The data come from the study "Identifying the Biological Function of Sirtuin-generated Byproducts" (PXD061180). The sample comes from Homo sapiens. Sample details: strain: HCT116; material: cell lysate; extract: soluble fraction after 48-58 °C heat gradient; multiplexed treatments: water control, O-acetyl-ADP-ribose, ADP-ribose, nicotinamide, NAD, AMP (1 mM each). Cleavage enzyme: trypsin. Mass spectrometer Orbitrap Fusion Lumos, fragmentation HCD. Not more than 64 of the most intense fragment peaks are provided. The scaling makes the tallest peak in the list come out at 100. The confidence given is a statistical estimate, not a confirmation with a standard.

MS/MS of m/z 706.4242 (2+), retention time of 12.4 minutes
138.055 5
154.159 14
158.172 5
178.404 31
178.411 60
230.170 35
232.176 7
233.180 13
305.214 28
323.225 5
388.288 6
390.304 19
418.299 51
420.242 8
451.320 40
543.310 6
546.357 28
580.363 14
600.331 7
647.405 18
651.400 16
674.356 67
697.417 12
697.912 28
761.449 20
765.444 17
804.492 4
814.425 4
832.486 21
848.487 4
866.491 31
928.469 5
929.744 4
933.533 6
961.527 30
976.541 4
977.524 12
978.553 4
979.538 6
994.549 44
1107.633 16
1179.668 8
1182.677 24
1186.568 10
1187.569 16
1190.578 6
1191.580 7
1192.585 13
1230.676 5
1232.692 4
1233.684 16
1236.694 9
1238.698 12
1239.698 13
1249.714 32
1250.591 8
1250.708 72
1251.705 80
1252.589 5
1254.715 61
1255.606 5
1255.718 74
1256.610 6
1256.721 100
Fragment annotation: 305.21 [cleaved tag], 390.30 [a1], 418.30 [b1], 451.32 [y1], 546.36 [b2], 580.36 [y2], 647.41 [b3], 651.40 [y3], 697.42 [parent-H2O²⁺], 697.91 [parent-NH3²⁺], 761.45 [b4], 765.44 [y4], 804.49 [a5], 832.49 [b5], 848.49 [y5-H2O], 866.49 [y5], 933.53 [a6], 961.53 [b6], 976.54 [y6-H2O], 977.52 [y6-NH3], 994.55 [y6]
Peptide: [+304.2071]-LQTNAEK[+304.2071]
Confidence in the match: 99%
Mods: a TMTpro tag on the N-terminus and a TMTpro tag on K7 | Theoretical neutral mass: 1410.8328 Da | Precursor error: +0.8 ppm | Backbone bonds with an ion: 6 of 6 | From protein: Heat shock protein 75 kDa, mitochondrial (TRAP1, Q12931) | Position in protein: 145-151 | Organism: Homo sapiens | Observed mass: 1410.834 Da | Order not fixed by the main ion series: none